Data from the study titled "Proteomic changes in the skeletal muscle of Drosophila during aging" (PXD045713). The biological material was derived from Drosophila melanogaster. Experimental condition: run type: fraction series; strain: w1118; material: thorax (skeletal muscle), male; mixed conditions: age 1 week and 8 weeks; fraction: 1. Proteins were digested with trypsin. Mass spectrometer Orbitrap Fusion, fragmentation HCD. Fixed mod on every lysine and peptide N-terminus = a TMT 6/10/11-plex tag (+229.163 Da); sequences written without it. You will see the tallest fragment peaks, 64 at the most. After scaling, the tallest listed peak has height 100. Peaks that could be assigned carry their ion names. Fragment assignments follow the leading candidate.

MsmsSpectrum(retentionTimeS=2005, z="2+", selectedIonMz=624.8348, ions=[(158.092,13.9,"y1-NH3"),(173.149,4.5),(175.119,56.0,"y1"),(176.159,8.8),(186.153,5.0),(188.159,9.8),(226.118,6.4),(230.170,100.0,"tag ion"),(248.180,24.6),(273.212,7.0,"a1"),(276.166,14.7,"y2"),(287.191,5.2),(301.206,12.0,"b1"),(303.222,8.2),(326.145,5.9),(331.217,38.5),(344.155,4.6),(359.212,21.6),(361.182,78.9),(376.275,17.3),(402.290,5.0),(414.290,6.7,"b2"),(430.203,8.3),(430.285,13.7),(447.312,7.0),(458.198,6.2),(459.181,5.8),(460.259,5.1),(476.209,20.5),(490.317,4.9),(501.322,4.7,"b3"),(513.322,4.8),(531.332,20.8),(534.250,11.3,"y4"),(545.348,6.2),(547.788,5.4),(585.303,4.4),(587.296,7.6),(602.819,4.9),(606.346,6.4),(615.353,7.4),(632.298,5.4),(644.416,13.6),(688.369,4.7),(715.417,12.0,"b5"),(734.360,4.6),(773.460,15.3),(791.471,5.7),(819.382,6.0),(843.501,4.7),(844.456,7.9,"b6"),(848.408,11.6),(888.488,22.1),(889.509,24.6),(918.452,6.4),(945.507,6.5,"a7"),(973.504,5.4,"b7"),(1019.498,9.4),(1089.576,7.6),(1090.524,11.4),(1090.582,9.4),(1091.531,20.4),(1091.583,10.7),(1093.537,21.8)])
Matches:
1) AISVDEETR [99%]
Modifications: only the fixed ones; Theoretical neutral mass: 1247.6560 Da; Intensity explained: 30%; Cleavages seen: 7 of 8; Measured neutral mass: 1247.655 Da; Residues whose order the peaks leave open: V4-D5